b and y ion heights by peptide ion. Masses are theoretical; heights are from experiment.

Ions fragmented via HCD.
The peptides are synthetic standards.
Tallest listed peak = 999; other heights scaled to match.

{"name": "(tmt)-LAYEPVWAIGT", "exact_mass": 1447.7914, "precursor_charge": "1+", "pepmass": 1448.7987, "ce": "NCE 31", "MZ": [343.254, 414.291, 577.355, 706.397, 743.409, 803.450, 902.518, 1088.598, 1159.635, 1272.719, 1329.740], "h": [160, 250, 310, 999, 30, 220, 609, 490, 659, 270, 70], "assignment": ["b1", "b2", "b3", "b4", "y7", "b5", "b6", "b7", "b8", "b9", "b10"]}

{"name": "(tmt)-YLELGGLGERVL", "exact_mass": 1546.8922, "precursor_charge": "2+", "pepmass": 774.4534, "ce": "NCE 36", "MZ": [132.102, 231.170, 387.271, 393.234, 506.318, 516.314, 573.336, 635.360, 659.372, 686.420, 708.906, 743.441, 748.444, 800.462, 805.466, 862.487, 913.547, 975.571, 1032.593, 1042.589, 1155.673, 1161.635], "h": [40, 140, 450, 999, 509, 40, 110, 909, 899, 90, 140, 110, 400, 490, 260, 699, 689, 380, 250, 509, 609, 230], "assignment": ["y1", "y2", "y3", "b1", "b2", "y4", "y5", "b3", "b10^2", "y6", "b11^2", "y7", "b4", "y8", "b5", "b6", "y9", "b7", "b8", "y10", "y11", "b9"]}

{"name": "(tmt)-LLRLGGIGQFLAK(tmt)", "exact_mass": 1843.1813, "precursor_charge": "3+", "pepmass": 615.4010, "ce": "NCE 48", "MZ": [306.723, 343.254, 376.276, 391.776, 420.287, 447.313, 456.338, 476.829, 505.340, 560.397, 569.369, 612.439, 642.903, 699.445, 707.465, 751.474, 782.545, 835.524, 839.566, 892.545, 1009.672, 1119.672, 1137.731, 1284.799], "h": [150, 460, 729, 20, 100, 999, 230, 30, 120, 350, 400, 40, 90, 30, 150, 20, 10, 30, 40, 40, 80, 20, 60, 20], "assignment": ["b3^2", "b1", "y1", "b5^2", "b6^2", "y2", "b2", "b7^2", "b8^2", "y3", "b9^2", "b3", "b10^2", "b11^2", "y4", "y12^2", "b5", "y5", "b6", "y6", "b8", "y9", "b9", "b10"]}

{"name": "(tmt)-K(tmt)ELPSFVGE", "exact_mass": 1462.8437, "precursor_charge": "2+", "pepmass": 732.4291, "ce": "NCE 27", "MZ": [148.060, 205.082, 304.150, 451.219, 463.807, 507.323, 580.858, 587.428, 630.392, 635.304, 658.903, 716.471, 748.388, 829.555, 1013.640, 1160.708, 1259.776], "h": [20, 40, 40, 20, 50, 160, 699, 30, 999, 110, 310, 90, 30, 140, 30, 40, 10], "assignment": ["y1", "y2", "y3", "y4", "b4^2", "b5^2", "b6^2", "b1", "b7^2", "y6", "b8^2", "b2", "y7", "b3", "b5", "b6", "b7"]}

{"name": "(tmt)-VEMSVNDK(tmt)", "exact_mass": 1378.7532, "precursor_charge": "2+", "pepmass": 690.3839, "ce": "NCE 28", "MZ": [329.239, 376.276, 458.281, 491.303, 589.322, 605.346, 676.354, 704.414, 775.422, 791.446, 889.465, 922.487, 1004.492, 1051.529], "h": [370, 999, 370, 80, 180, 180, 160, 90, 120, 180, 70, 190, 430, 230], "assignment": ["b1", "y1", "b2", "y2", "b3", "y3", "b4", "y4", "b5", "y5", "b6", "y6", "b7", "y7"]}

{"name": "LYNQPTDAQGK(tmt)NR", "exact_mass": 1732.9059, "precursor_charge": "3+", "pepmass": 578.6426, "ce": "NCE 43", "MZ": [175.119, 277.155, 289.162, 352.224, 391.198, 416.254, 451.772, 509.286, 559.809, 608.336, 672.365, 703.441, 729.387, 831.500, 902.537, 1017.564, 1118.612, 1215.664], "h": [230, 280, 50, 80, 90, 60, 969, 160, 200, 999, 20, 70, 110, 40, 140, 60, 60, 70], "assignment": ["y1", "b2", "y2", "y4^2", "b3", "y5^2", "y6^2", "y7^2", "y8^2", "y9^2", "y10^2", "y4", "y11^2", "y5", "y6", "y7", "y8", "y9"]}